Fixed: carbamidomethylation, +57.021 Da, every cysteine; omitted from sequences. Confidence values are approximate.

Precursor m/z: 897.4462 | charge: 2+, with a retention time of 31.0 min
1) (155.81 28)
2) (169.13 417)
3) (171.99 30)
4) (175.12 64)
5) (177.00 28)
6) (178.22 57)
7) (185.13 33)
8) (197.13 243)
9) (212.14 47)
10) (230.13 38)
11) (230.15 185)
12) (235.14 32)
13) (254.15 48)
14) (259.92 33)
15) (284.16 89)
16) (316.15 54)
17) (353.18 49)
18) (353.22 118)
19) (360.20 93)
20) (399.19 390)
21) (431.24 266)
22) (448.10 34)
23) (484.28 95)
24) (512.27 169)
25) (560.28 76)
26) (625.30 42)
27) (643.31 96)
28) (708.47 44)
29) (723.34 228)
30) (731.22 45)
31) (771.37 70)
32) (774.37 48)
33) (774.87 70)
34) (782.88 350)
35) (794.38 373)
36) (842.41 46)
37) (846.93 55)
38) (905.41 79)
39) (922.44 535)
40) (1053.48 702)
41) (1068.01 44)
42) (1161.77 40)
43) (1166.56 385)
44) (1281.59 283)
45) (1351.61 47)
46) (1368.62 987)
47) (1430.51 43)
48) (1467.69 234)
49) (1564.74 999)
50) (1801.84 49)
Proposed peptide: TKPVSDLMQAYEAGQR
Posterior probability: 0.99
Modifications: none; Precursor error: +0.0 ppm; Bond coverage: 14 of 15; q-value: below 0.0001; Neutral mass: 1792.878 Da
Peak labels: 169.13 int. PV-28; 175.12 y1; 197.13 int. PV; 212.14 b2-18; 230.15 b2; 284.16 int. PVS; 316.15 int. SDL; 360.20 y3; 399.19 int. PVSD; 431.24 y4; 512.27 int. PVSDL; 560.28 y5; 643.31 int. PVSDLM; 723.34 y6; 774.37 y14-17^2; 774.87 y14-17^2 iso1; 782.88 y14^2; 794.38 y7; 846.93 y15^2; 905.41 y8-17; 922.44 y8; 1053.48 y9; 1166.56 y10; 1281.59 y11; 1368.62 y12; 1467.69 y13; 1564.74 y14

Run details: Species: Flavobacterium johnsoniae UW101. Experimental condition: strain: UW101; extract: SDS-PAGE gel bands, trypsin digest. enzyme=trypsin. Spectra from Orbitrap Fusion Lumos.